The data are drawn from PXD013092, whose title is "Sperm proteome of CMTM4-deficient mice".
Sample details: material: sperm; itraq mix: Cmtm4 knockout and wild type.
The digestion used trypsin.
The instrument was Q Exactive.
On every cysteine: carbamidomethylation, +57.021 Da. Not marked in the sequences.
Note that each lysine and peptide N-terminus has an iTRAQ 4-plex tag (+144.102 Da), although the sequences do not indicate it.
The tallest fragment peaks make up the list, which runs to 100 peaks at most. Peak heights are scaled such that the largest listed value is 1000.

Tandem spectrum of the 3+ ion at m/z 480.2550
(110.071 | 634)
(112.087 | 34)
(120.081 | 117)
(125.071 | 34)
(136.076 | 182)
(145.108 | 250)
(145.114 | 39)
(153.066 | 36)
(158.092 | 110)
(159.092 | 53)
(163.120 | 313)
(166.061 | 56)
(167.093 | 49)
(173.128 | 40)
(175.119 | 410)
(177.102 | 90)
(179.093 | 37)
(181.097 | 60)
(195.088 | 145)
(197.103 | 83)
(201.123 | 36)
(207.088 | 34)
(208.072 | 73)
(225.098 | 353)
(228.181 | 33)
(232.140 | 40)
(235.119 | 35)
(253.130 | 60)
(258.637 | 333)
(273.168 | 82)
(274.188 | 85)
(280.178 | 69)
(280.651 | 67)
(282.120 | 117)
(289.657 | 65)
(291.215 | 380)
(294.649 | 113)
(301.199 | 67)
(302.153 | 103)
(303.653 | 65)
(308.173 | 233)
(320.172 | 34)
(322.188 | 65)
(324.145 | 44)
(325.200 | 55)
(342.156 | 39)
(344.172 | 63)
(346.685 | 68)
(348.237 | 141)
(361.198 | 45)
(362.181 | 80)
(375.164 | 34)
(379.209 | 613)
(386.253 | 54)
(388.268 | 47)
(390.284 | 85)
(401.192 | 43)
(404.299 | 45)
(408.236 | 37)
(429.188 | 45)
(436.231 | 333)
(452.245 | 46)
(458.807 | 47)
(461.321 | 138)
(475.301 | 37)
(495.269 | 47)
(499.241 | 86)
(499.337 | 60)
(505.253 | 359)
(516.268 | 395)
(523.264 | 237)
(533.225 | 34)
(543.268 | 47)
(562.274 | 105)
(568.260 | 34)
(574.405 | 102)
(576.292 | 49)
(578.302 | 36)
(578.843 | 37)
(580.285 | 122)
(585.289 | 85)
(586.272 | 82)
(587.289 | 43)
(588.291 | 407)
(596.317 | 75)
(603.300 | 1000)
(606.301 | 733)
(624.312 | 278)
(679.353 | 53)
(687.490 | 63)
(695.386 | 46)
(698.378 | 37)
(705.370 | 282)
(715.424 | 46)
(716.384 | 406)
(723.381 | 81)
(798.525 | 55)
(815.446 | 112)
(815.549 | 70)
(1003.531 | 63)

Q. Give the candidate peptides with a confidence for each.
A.
- YQSTVISHGFR - 0.99

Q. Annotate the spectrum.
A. {"y1 +R": 175.119, "y2 +F": 322.188, "y3 +G": 379.209, "y4 +H": 516.268, "y4²⁺": 258.637, "y5 +S": 603.300, "y5²⁺": 302.153, "y6 +I": 716.384, "y7 +V": 815.446, "y9 +ST": 1003.531, "b1 +Y": 308.173, "b2 +Q": 436.231, "b3 +S": 523.264, "b4 +T": 624.312, "b5 +V": 723.381, "y1-NH3": 158.092, "y3-H2O": 361.198, "y3-NH3": 362.181, "y4-NH3": 499.241, "y5-H2O": 585.289, "y5-NH3": 586.272, "y6-H2O": 698.378, "b3-H2O": 505.253, "b4-H2O": 606.301, "b5-H2O": 705.370, "a1": 280.178, "a3": 495.269, "a4": 596.317, "a5": 695.386, "internal HG-CO": 167.093, "internal TV-CO": 173.128, "internal HG": 195.088, "internal SH-CO": 197.103, "internal TV": 201.123, "internal SH-H2O": 207.088, "internal SH": 225.098, "internal SHG": 282.120, "internal HGF": 342.156, "internal SHGF": 429.188, "imm(H)": 110.071, "imm(R-NH3)": 112.087, "imm(F)": 120.081, "imm(Y)": 136.076, "cleaved tag": 145.108}

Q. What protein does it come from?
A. Sperm-associated microtubule inner protein 10 (Spmip10, Q9D9I1), residues 127 to 137.

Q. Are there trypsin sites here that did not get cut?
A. It has none.

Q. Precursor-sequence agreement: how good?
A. The theoretical m/z is 480.2568, which gives an error of -3.8 ppm.

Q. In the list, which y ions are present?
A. y1, y2, y3, y4, y5, y6, y7 and y9.